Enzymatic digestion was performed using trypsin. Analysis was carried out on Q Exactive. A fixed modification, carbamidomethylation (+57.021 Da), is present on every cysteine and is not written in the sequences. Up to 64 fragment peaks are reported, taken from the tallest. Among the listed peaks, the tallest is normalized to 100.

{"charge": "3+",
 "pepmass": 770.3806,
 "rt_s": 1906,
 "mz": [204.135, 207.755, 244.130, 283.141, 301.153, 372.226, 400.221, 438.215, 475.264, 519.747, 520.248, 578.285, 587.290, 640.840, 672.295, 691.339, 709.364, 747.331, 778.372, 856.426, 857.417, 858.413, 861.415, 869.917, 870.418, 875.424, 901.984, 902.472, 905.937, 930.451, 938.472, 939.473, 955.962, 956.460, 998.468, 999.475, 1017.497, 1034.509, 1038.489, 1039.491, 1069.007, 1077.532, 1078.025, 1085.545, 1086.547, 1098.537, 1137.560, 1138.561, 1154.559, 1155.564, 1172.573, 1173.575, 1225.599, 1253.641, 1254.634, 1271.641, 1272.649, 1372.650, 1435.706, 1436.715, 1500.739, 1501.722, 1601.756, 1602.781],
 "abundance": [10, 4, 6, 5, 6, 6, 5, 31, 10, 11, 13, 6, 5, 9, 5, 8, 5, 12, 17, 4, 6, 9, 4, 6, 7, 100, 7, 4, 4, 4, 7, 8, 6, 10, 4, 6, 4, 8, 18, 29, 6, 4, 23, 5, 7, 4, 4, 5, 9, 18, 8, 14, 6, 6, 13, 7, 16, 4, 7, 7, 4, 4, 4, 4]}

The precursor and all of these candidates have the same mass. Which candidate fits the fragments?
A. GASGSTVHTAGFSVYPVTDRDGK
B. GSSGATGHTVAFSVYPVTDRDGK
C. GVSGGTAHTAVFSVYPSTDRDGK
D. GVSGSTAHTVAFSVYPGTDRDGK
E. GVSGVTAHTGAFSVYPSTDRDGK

E (GVSGVTAHTGAFSVYPSTDRDGK).

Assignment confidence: 99%
Labelled peaks:
875.424 y8
438.215 y8(2+)
1038.489 y9
778.372 y7
520.248 y9(2+) 13C
519.747 y9(2+)
204.135 y2
475.264 y4
1154.559 b13-H2O
1172.573 b13
691.339 y6
939.473 b11 13C
938.472 b11
1271.641 b14
244.130 b3
857.417 y8-H2O
1253.641 b14-H2O
372.226 a5
301.153 b4
672.295 internal PSTDRD
400.221 b5
283.141 b4-H2O
1085.545 b12
709.364 b8
1138.561 y10 13C
1137.560 y10